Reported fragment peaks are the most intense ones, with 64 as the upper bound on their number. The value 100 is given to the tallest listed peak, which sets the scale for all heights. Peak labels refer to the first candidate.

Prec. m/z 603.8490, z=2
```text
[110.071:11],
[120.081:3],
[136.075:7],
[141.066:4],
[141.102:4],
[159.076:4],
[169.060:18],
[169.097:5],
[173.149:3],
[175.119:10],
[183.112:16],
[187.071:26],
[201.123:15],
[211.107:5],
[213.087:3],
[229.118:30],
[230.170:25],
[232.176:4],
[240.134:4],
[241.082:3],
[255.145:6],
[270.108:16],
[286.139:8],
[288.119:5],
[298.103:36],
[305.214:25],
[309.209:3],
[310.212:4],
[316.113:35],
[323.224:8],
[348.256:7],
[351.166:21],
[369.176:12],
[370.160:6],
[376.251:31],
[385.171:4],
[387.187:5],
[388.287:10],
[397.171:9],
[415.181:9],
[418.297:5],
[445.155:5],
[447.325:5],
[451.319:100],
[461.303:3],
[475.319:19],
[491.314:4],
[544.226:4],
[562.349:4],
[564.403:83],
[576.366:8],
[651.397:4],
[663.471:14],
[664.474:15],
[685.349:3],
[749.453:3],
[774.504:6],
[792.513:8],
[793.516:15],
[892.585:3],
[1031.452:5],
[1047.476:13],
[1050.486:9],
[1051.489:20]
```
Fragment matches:
451.32	y1 +K(+304.21)
564.40	y2 +L
663.47	y3 +V
792.51	y4 +E
187.07	b2 +EG
316.11	b3 +E
415.18	b4 +V
544.23	b5 +E
774.50	y4-H2O
169.06	b2-H2O
298.10	b3-H2O
397.17	b4-H2O
159.08	a2
288.12	a3
387.19	a4
201.12	int. EV-CO
211.11	int. EV-H2O
229.12	int. EV
286.14	int. GEV
305.21	intact tag
Putative peptide: EGEVEVLK(+304.21)
P(correct): 99%
PTMs: a TMTpro tag on K8
Theoretical neutral mass: 1205.6828 Da
Explained intensity: 55%
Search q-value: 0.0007
Neutral mass: 1205.683 Da
Residues the ladder does not order: E1-G2

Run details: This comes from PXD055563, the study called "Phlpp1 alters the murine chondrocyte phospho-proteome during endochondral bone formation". Sample origin: Mus musculus. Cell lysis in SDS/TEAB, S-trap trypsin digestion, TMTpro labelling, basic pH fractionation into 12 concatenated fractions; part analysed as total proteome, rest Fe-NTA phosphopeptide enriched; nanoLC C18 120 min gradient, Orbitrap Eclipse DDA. The sample: material: chondrocytes; extract: total protein (unenriched); fraction: 10. Cleaved with trypsin.